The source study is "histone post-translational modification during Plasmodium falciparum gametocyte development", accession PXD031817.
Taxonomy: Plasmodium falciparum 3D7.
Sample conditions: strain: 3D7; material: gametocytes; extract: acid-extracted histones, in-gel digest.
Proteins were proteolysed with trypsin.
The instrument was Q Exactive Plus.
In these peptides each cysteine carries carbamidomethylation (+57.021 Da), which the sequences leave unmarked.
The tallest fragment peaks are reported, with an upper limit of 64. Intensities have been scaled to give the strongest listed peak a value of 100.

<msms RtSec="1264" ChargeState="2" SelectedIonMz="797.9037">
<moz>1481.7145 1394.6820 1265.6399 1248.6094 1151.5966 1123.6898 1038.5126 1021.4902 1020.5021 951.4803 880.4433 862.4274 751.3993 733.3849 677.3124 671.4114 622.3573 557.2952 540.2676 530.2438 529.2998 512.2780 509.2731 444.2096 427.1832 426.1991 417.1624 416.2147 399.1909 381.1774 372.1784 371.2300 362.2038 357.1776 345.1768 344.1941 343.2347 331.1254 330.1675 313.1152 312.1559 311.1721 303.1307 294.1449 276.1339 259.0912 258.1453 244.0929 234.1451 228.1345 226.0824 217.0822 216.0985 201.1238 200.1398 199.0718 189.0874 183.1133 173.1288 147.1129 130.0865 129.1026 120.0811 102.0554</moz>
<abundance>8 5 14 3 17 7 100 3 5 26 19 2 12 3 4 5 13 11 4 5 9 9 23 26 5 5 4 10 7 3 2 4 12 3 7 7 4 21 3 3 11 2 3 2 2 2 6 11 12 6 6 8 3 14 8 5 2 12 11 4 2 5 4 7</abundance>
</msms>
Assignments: 102.0554 is E immonium | 120.0811 is F immonium | 129.1026 is y1-18 | 130.0865 is y1-17 | 147.1129 is y1 | 173.1288 is a2 | 183.1133 is b2-18 | 189.0874 is internal SE-28 | 199.0718 is internal SE-18 | 200.1398 is internal NI-28 | 201.1238 is b2 | 216.0985 is internal QS | 217.0822 is internal SE | 226.0824 is internal EN-18 | 228.1345 is internal NI | 234.1451 is y2 | 244.0929 is internal EN | 259.0912 is internal EE | 276.1339 is internal FQ | 312.1559 is b3-18 | 313.1152 is internal SEN-18 | 330.1675 is b3 | 331.1254 is internal SEN | 344.1941 is y3-18 | 345.1768 is y3-17 | 357.1776 is internal ENI | 362.2038 is y3 | 372.1784 is internal EEL | 416.2147 is a4 | 417.1624 is internal SAEE | 426.1991 is b4-18 | 427.1832 is b4-17 | 444.2096 is b4 | 509.2731 is y4 | 529.2998 is a5 | 540.2676 is b5-17 | 557.2952 is b5 | 622.3573 is y5 | 733.3849 is y6-18 | 751.3993 is y6 | 862.4274 is y7-18 | 880.4433 is y7 | 951.4803 is y8 | 1020.5021 is y9-18 | 1021.4902 is y9-17 | 1038.5126 is y9 | 1151.5966 is y10 | 1248.6094 is y11-17 | 1265.6399 is y11 | 1394.6820 is y12 | 1481.7145 is y13
Interpretation: ISENISAEELFQSK (99%)
Modifications: none | Formula: C69H111N17O26 | Calculated mass: 1593.7886 Da | Intensity explained: 90% | Cleavages seen: 13 of 13 | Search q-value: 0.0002 | Source protein: PhIL1 interacting protein PIP3 (PF3D7_1430800, Q8ILF6) | Location: 30-43 | Stretches of unproven order: none